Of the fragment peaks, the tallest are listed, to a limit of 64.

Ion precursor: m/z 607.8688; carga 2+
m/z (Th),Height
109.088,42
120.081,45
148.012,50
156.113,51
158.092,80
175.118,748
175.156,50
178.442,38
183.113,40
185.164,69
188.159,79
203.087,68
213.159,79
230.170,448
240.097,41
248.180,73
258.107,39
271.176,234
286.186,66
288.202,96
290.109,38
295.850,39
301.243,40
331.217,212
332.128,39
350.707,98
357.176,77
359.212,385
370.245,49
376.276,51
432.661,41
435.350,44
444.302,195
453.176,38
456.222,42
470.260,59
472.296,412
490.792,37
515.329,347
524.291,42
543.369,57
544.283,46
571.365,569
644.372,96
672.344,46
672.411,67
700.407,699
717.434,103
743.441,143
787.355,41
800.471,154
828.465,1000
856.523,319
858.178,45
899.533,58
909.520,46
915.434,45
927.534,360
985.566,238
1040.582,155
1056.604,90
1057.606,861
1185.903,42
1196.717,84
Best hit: (tmt)-EIVEQVIR
ID confidence: 99%
Formula: C51[13C]4H96N13[15N]O16
Precursor mass error: -0.2 ppm
Explained intensity: 71%
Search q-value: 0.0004
Organism: Mus musculus
Precursor neutral mass: 1213.723 Da
Marked peaks: [(158.092, "y1-17"), (175.118, "y1"), (185.164, "internal IV-28"), (213.159, "internal IV"), (230.170, "whole tag"), (240.097, "internal EQ-18"), (258.107, "internal EQ"), (271.176, "y2-17"), (288.202, "y2"), (331.217, "a1"), (357.176, "internal VEQ"), (359.212, "b1"), (370.245, "y3-17"), (444.302, "a2"), (470.260, "internal IVEQ"), (472.296, "b2"), (515.329, "y4"), (543.369, "a3"), (571.365, "b3"), (644.372, "y5"), (672.411, "a4"), (700.407, "b4"), (743.441, "y6"), (800.471, "a5"), (828.465, "b5"), (856.523, "y7"), (899.533, "a6"), (909.520, "b6-18"), (927.534, "b6")]

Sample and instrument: organism=Mus musculus. Ex vivo enhanced RNA interactome capture (eRIC) was used to define the RNA-bound proteomes of mouse brain, kidney and liver, comparing UV-crosslinked organ cryosections with non-crosslinked controls and with the total proteome input. Sample conditions: strain: C57BL/6J; genotype: wild type. Proteins were digested with trypsin. Instrument: Orbitrap Fusion Lumos.